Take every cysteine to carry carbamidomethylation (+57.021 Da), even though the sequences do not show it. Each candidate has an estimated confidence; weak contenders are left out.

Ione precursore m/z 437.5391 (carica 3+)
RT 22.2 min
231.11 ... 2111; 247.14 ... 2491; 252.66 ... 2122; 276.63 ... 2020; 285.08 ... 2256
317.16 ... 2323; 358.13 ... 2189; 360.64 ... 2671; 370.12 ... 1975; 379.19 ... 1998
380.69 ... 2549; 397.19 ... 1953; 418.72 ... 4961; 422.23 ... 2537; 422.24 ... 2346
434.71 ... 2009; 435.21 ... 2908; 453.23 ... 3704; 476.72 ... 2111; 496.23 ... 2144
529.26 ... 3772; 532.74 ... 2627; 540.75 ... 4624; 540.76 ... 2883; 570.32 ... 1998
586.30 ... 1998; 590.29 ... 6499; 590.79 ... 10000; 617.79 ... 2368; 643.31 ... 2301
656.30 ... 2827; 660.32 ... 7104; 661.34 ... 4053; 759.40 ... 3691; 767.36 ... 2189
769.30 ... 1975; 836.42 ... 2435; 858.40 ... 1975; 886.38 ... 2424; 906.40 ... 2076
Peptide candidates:
1. MVEDEREGAFK | strong
Chemical formula: C55H87N15O20S | Precursor mass error: -1.4 ppm | Bond coverage: 4 of 10 | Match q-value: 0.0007 | Source protein: Metallo-beta-lactamase domain-containing protein (NEF87_001675, A0ABY6HPD5) | Precursor neutral mass: 1309.595 Da
Ions assigned: 231.11 -> b2+, 418.72 -> y7++, 422.24 -> y4+, 540.75 -> y9++, 590.29 -> y10++, 836.42 -> y7+

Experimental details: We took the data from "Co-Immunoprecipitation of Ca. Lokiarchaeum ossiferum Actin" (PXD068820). The sample originates from Candidatus Lokiarchaeum ossiferum. Peptides were generated by digestion with trypsin. MS instrument: timsTOF HT.